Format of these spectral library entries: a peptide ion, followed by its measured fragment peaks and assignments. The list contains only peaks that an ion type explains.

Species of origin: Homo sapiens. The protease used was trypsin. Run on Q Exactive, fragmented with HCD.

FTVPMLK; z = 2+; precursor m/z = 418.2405
104.0530 3 imm. M
120.0808 100 imm. F
129.1022 11 y1-H2O
130.0861 6 y1-NH3
147.1125 10 y1
169.1337 2 internal VP-CO
173.1281 7 internal TV-CO
183.1127 2 internal TV-H2O
197.1278 3 internal VP
201.1053 8 internal PM-CO
201.1231 2 internal TV
221.1280 14 a2
229.1000 21 internal PM
231.1125 13 b2-H2O
242.1860 3 y2-H2O
249.1228 5 b2
260.1962 14 y2
294.1804 2 y5 2+
328.1687 2 internal VPM
342.1833 9 internal PML
391.2363 4 y3
441.2517 1 internal VPML
488.2889 27 y4
587.3579 5 y5
688.4045 4 y6
Reliability: high

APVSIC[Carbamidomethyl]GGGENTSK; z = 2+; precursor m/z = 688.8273
102.0552 26 imm. E
129.1022 100 y1-H2O
130.0864 37 y1-NH3
133.0431 6 imm. C(cam)
141.1023 84 a2
147.1127 36 y1
169.0969 83 b2
234.1440 20 y2
266.1497 22 internal PVS-H2O
268.1653 21 b3
284.1601 20 internal PVS
337.1876 37 b4-H2O
355.1979 23 b4
449.2358 11 y4
578.2748 7 y5
749.3405 32 y8
892.3506 7 y9-NH3
909.3702 65 y9
1022.4512 27 y10
1109.4937 53 y11
1208.5425 10 y12
Reliability: high